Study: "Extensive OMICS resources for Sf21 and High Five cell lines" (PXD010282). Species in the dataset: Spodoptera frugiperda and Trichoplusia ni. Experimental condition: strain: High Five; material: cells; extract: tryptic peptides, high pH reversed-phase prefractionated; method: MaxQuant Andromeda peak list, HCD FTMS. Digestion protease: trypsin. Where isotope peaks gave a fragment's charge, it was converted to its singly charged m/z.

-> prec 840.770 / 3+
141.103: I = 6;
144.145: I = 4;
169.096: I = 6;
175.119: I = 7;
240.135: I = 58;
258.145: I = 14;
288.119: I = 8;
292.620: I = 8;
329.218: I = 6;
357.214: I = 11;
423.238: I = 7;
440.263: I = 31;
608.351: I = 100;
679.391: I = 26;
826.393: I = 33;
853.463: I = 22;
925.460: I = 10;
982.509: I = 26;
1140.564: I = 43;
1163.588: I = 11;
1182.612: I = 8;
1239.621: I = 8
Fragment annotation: {"internal PA-CO": 141.10, "internal PA": 169.10, "y1": 175.12, "b3-H2O": 240.14, "b3": 258.15, "internal ATD": 288.12, "a4": 329.22, "b4": 357.21, "y4-NH3": 423.24, "y4": 440.26, "y6": 608.35, "y7": 679.39, "y9": 853.46, "y10": 982.51, "y12": 1140.56, "b13": 1182.61, "y13": 1239.62}
Rank 1: ASVVPATDAGVVDVVSAESSAPAPPAR - 90%
Modifications: none
Formula: C108H178N30O39
Protein match: Unconventional myosin-IXa-like isoform X2 (LOC113503375, A0A7E5WJV4)
Protein positions: 1303-1329
Measured neutral mass: 2519.288 Da
Residues the ladder does not order: A1-V3, P5-D13, S16-A17, P22-A23, P24-A26